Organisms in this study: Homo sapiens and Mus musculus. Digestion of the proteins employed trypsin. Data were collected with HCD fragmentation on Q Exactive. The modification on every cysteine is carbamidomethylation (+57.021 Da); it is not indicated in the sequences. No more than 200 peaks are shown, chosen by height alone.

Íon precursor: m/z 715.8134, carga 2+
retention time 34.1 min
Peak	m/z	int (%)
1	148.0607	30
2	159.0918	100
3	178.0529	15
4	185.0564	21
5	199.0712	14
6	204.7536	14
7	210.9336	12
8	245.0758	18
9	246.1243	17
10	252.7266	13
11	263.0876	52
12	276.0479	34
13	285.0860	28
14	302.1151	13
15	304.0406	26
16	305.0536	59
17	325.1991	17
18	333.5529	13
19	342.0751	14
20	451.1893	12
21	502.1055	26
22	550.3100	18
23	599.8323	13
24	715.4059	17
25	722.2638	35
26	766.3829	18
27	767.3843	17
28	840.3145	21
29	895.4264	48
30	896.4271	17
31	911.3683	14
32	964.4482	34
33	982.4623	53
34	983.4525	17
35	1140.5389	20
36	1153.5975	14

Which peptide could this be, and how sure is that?
APRPQSEESWDE
Est. probability: 0.99

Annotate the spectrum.
mz,ion
148.0607,y1
159.0918,imm W
245.0758,y2-H2O
263.0876,y2
302.1151,int. WD
325.1991,b3
550.3100,b5
766.3829,b7
767.3843,b7 M+1
895.4264,b8
896.4271,b8 M+1
964.4482,b9-H2O
982.4623,b9

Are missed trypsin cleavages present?
No site was missed.

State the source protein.
Secretogranin-1 (CHGB, P05060, Homo sapiens), residues 372 to 383.

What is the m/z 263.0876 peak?
It is y2 at m/z 263.0876: the last 2 residues (DE), charge 1+.

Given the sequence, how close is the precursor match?
Compared with the calculated m/z (715.8128), the error amounts to +0.9 ppm.